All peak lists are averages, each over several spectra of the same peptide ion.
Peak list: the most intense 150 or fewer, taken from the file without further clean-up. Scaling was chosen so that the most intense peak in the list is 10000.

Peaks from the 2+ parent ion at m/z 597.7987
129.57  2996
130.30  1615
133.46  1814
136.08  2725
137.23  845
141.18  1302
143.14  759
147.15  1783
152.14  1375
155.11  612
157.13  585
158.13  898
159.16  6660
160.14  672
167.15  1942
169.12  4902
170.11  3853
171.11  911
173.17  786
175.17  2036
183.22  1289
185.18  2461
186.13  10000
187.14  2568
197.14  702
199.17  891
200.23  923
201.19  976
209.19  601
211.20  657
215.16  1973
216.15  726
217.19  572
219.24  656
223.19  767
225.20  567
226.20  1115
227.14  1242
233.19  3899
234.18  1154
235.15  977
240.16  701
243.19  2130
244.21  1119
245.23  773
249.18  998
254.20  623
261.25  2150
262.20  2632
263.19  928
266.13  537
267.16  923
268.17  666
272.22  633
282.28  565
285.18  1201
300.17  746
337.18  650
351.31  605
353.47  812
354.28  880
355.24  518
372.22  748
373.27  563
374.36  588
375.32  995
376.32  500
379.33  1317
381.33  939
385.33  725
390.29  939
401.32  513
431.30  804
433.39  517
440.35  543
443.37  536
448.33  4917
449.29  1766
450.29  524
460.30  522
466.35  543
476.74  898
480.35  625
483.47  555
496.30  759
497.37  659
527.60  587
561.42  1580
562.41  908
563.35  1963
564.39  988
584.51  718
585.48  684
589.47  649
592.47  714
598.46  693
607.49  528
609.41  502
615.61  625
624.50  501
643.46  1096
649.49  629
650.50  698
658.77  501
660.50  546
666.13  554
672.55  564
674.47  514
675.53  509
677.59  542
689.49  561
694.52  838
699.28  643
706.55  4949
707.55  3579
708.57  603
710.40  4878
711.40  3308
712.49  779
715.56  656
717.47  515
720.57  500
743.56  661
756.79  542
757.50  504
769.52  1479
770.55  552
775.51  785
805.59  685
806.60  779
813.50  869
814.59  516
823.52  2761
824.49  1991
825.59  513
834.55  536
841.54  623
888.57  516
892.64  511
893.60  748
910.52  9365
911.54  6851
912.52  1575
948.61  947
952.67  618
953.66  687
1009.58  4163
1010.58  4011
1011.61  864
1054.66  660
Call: GQVSLFDWSR, probability 0.99
PTMs: none | Molecular formula: C54H79N15O16 | Theoretical neutral mass: 1193.5829 Da | Share of listed intensity explained: 34% | Bonds covered: 8 of 9
Annotated peaks: b2 (186.13); y7 (910.52); y7 isotope (911.54); immonium W (159.16); y3 (448.33); b2-NH3 (169.12); y5 (710.40); y8 (1009.58); y6 (823.52); y2 (262.20); y1 (175.17); y4 (563.35); y3 isotope (449.29); b3 (285.18); b3-H2O (267.16); a2 or y1-NH3 (158.13); b4-H2O (354.28); y3-NH3 (431.30); b4 (372.22); y1-H2O (157.13)

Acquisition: Organism of origin: Zea mays. Fragmentation was carried out by HCD. Fragment m/z values are accurate only to about 0.5.